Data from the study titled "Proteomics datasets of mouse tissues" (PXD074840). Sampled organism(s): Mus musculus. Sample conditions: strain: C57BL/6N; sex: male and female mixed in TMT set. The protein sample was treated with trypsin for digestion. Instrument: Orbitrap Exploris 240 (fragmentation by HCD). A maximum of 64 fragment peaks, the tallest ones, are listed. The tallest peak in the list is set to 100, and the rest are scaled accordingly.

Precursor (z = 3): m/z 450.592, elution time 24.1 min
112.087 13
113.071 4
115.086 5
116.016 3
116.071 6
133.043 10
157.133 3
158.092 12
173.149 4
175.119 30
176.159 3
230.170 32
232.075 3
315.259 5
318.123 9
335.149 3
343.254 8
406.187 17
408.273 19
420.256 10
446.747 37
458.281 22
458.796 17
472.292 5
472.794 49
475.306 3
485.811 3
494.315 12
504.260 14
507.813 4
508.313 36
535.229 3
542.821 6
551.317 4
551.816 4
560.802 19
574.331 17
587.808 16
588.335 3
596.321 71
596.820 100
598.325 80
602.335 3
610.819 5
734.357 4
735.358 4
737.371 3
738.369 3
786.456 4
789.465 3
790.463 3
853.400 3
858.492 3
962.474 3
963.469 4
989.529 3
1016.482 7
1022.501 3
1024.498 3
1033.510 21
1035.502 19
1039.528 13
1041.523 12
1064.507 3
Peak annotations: 175.119 -> y1+, 335.149 -> y2+, 406.187 -> y3+, 535.229 -> y4+, 446.747 -> y5++, 504.260 -> y6++, 343.254 -> b1+, 458.281 -> b2+, 408.273 -> b3++, 472.794 -> b4++, 508.313 -> b5++, 158.092 -> y1-NH3+, 318.123 -> y2-NH3+, 315.259 -> a1+, 602.335 -> int DK(+229.16)E, 112.087 -> immonium R-NH3, 133.043 -> immonium C(cam), 230.170 -> intact tag
Proposed peptide: (+229.16)-IDK(+229.16)EAC(+57.02)R (confidence 0.99)
Backbone bonds with an ion: 6 of 6; Protein's organism: Mus musculus; Neutral mass: 1348.754 Da; Order not fixed by the main ion series: none